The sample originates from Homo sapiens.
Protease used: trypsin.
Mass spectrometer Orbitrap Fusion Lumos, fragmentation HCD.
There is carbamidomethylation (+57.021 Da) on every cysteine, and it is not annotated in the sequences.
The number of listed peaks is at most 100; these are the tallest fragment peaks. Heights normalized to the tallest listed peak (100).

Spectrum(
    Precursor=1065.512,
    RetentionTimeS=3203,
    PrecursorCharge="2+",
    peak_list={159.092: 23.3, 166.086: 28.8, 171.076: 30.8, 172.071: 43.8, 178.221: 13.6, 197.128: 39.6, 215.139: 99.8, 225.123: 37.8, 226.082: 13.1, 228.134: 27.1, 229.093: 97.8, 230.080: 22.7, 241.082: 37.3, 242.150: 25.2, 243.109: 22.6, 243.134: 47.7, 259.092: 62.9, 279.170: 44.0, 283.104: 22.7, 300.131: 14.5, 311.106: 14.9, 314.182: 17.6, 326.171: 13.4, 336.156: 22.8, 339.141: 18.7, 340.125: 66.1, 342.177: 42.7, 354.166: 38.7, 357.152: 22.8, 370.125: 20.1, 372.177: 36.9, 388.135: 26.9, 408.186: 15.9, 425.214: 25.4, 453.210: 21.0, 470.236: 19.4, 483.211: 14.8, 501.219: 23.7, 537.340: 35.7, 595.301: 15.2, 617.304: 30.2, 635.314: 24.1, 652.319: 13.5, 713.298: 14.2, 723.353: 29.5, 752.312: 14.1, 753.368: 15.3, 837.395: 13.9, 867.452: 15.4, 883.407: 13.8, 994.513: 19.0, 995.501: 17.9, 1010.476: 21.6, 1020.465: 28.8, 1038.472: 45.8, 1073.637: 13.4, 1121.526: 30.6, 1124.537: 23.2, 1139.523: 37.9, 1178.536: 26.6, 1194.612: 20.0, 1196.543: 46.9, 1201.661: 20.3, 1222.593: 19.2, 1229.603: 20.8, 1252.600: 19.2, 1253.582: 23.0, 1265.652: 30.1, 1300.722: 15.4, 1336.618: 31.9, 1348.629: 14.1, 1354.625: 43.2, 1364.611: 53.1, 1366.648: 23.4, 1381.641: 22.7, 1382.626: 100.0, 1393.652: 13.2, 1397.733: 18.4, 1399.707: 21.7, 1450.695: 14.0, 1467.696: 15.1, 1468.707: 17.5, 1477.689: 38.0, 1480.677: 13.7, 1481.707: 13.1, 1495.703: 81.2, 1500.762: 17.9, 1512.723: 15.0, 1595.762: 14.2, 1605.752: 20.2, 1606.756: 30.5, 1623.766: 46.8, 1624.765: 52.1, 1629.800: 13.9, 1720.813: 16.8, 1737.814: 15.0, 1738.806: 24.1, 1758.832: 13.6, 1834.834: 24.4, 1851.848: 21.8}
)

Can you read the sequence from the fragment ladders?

The precursor is at m/z 1065.512, its charge is 2+, and its neutral mass is 2129.009 Da.

y series from the C-terminal end, starting value H2O + H+ (19.018):
y1 166.086: +147.068 = F
y2 279.170: +113.084 = L/I
y 635.314: +356.144 = residues left unassigned
y 1229.603: +594.289 = residues left unassigned
y 1399.707: +170.104 = possibly A + V, or G + L/I (order not shown)
y 1500.762: +101.055 = T
y 1629.800: +129.038 = E
y 1758.832: +129.032 = E
From the final y ion to the full peptide (MH+): 371.18 = residues left unassigned

From the N-terminus, the b series, with one proton (1.007) as its origin:
b2 243.134: +242.127 = possibly E + L/I, or K + N (order not shown)
b3 372.177: +129.043 = E
b4 501.219: +129.042 = E
b 1038.472: +537.253 = residues left unassigned
b 1139.523: +101.051 = T
b 1196.543: +57.020 = G
b 1382.626: +186.083 = W
b 1495.703: +113.077 = L/I
b 1623.766: +128.063 = Q
b 1737.814: +114.048 = N
b 1851.848: +114.034 = tentatively N, or G + G
The gap from the last b ion to the whole peptide (MH+, less water) is 260.16, which corresponds to possibly F + L/I (order not shown)

The complement of y 1229.603 lies 137.05 from b 1038.472: H

What the steps support is [gap 242.127]EEET[gap 170.104]HTGWLQN[gap 114.034]LF; they leave the rest open. L is written for L/I.

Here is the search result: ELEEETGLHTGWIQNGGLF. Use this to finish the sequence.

Gap 242.127 -> EL (242.127)
Gap 170.104 -> GL (170.106)
Gap 114.034 -> GG (114.043)
The peptide's calculated mass is 2129.007 Da.

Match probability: 99%
Marked peaks: 159.092 -> immonium W, 166.086 -> y1, 172.071 -> NG internal, 215.139 -> a2, 225.123 -> b2-H2O, 228.134 -> GGL internal, 229.093 -> NGG internal, 241.082 -> EE-H2O internal, 242.150 -> IQ internal, 243.109 -> QN internal, 243.134 -> b2, 259.092 -> EE internal, 279.170 -> y2, 300.131 -> QNG internal, 342.177 -> NGGL internal, 354.166 -> b3-H2O, 357.152 -> QNGG internal, 370.125 -> EEE-H2O internal, 372.177 -> b3, 388.135 -> EEE internal, 483.211 -> b4-H2O, 501.219 -> b4, 635.314 -> y6, 713.298 -> b6-H2O, 883.407 -> b8-H2O, 1010.476 -> a9, 1020.465 -> b9-H2O, 1038.472 -> b9, 1139.523 -> b10, 1178.536 -> b11-H2O, 1196.543 -> b11, 1229.603 -> y11, 1354.625 -> a12, 1364.611 -> b12-H2O, 1382.626 -> b12, 1399.707 -> y13, 1477.689 -> b13-H2O, 1495.703 -> b13, 1500.762 -> y14, 1595.762 -> a14, 1605.752 -> b14-H2O, 1606.756 -> b14-H2O iso1, 1623.766 -> b14, 1624.765 -> b14 iso1, 1629.800 -> y15, 1737.814 -> b15, 1738.806 -> b15 iso1, 1758.832 -> y16, 1834.834 -> b17-NH3, 1851.848 -> b17